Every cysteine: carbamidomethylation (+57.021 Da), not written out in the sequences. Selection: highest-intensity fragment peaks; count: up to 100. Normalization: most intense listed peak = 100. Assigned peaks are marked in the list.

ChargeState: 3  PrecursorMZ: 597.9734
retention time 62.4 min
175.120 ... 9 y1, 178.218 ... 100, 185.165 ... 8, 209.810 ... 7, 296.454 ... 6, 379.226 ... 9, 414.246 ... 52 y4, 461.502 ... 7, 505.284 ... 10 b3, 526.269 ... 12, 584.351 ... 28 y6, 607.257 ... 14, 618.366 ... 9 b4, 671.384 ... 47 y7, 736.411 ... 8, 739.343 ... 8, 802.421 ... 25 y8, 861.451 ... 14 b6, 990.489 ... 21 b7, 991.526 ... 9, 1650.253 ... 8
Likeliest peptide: K[GG]YVLNEEMSGLPAAR
Certainty: 0.99
Mods: a diglycine remnant of ubiquitin on K1
Elemental formula: C77H126N22O25S
Mass error: -0.1 ppm
Source protein: Fatty acyl-CoA reductase 1 (FAR1, Q8WVX9)
Position in protein: 443-457
Taxon: Homo sapiens

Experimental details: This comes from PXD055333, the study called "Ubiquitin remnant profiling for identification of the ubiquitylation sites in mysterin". Sample: Homo sapiens. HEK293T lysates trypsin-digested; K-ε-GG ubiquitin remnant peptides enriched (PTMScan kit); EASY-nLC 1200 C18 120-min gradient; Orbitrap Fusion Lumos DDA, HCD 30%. Experimental condition: strain: HEK293T; material: cells; genotype: mysterin ATPase mutant (K2426A/K2775A) overexpression; extract: K-ε-GG ubiquitin remnant peptide enrichment. Enzymatic digestion was performed using trypsin. Spectra from Orbitrap Fusion Lumos, fragmentation method HCD.